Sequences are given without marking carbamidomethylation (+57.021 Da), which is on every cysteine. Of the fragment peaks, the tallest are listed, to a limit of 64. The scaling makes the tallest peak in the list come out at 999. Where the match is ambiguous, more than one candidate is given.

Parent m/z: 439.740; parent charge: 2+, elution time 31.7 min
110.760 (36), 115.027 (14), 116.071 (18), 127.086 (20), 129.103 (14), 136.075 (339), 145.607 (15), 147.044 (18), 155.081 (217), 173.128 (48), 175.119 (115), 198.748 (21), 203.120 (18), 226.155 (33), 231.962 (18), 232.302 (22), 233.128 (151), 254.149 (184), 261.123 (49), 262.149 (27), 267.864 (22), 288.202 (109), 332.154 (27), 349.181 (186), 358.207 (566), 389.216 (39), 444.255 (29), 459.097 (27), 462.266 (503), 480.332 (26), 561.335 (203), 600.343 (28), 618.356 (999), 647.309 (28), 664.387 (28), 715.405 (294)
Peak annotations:
127.086  PG-CO internal
136.075  Y immonium
155.081  PG internal
175.119  y1
233.128  a2
254.149  PGV internal
261.123  b2
262.149  y2
332.154  y3-NH3
349.181  y3
358.207  y7++
444.255  y4-H2O
462.266  y4
561.335  y5
600.343  y6-H2O
618.356  y6
715.405  y7
Match: YPGVLSSR, probability 99%
Elemental formula: C39H63N11O12
Monoisotopic mass: 877.4658 Da
Explained intensity: 88%
Protein match: Retinaldehyde-binding protein 1 (RLBP1, P12271)
Position in protein: 144-151
Species: Homo sapiens
Measured neutral mass: 877.465 Da

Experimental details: In terms of species, the sample is from Homo sapiens. Precursor fragmentation: HCD.